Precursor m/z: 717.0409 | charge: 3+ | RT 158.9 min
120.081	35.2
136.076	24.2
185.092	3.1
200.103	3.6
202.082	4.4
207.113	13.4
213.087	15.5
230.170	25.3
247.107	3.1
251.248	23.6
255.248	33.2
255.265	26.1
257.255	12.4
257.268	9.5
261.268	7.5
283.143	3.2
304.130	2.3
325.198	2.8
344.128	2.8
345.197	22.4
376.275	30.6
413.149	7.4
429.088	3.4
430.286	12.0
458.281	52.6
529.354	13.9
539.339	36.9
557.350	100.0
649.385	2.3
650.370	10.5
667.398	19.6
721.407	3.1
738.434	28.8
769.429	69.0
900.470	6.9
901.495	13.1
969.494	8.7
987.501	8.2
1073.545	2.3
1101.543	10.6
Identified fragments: 376.28 is y1 +K(tmt) | 539.34 is y2 +Y | 667.40 is y3 +Q | 738.43 is y4 +A | 901.50 is y5 +Y | 345.20 is b1 +(tmt)-D | 458.28 is b2 +L | 557.35 is b3 +V | 769.43 is b5 +PD | 900.47 is b6 +M | 987.50 is b7 +S | 1101.54 is b8 +N | 649.39 is y3-H2O | 650.37 is y3-NH3 | 721.41 is y4-NH3 | 969.49 is b7-H2O | 430.29 is a2 | 529.35 is a3 | 1073.55 is a8 | 185.09 is int. PD-CO | 200.10 is int. AQ | 202.08 is int. SN | 213.09 is int. PD | 344.13 is int. PDM | 120.08 is imm F | 136.08 is imm Y | 230.17 is whole tag
Assignment: (tmt)-DLVPDMSNFYAQYK(tmt)
Estimated confidence: very high, 99%
Mods: a TMT 6/10/11-plex tag on the N-terminus and a TMT 6/10/11-plex tag on K14; Theoretical neutral mass: 2148.0967 Da; Precursor neutral mass: 2148.101 Da

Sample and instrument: Material from Cyprinodon variegatus was analysed. The proteins underwent trypsin digestion. Recorded on LTQ Orbitrap Elite.